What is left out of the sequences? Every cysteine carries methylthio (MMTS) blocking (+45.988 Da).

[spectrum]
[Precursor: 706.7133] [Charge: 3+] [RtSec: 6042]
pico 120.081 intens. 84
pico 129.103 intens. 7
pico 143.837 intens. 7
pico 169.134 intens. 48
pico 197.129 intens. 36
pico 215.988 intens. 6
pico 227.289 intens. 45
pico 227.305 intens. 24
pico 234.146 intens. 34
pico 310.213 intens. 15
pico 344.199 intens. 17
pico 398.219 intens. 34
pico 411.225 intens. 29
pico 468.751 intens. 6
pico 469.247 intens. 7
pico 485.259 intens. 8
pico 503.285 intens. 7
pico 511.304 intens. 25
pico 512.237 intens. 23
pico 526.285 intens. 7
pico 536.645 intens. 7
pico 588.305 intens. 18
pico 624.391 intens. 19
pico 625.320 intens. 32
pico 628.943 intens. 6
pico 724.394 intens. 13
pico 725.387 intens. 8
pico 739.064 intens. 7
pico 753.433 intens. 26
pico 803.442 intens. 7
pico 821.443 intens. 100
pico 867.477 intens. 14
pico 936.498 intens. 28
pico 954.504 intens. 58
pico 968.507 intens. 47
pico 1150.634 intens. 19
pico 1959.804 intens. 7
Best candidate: FLHIIENSPVFPVLYDSK - 99%
PTMs: none
Intensity explained: 84%
Neutral mass: 2117.118 Da
Peak assignments:
- 120.081: immonium F
- 129.103: y1-H2O
- 169.134: internal PV-CO
- 197.129: internal PV
- 234.146: y2
- 310.213: internal PVL
- 344.199: internal PVF
- 398.219: b3
- 411.225: y7++
- 468.751: b8-H2O++
- 469.247: b8-NH3++
- 511.304: b4
- 512.237: y4
- 526.285: b9++
- 588.305: internal PVLYD
- 624.391: b5
- 625.320: y5
- 724.394: y6
- 753.433: b6
- 821.443: y7
- 867.477: b7
- 936.498: b8-H2O
- 954.504: b8
- 968.507: y8
- 1150.634: b10

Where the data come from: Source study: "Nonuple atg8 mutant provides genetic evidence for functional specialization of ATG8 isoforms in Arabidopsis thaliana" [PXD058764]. Material from Arabidopsis thaliana was analysed. Sample conditions: strain: Col-0; material: seedlings, 7-day-old; extract: streptavidin pull-down of biotinylated proteins, on-bead trypsin digest. Protease used: trypsin. These are HCD spectra acquired on Orbitrap Exploris 480.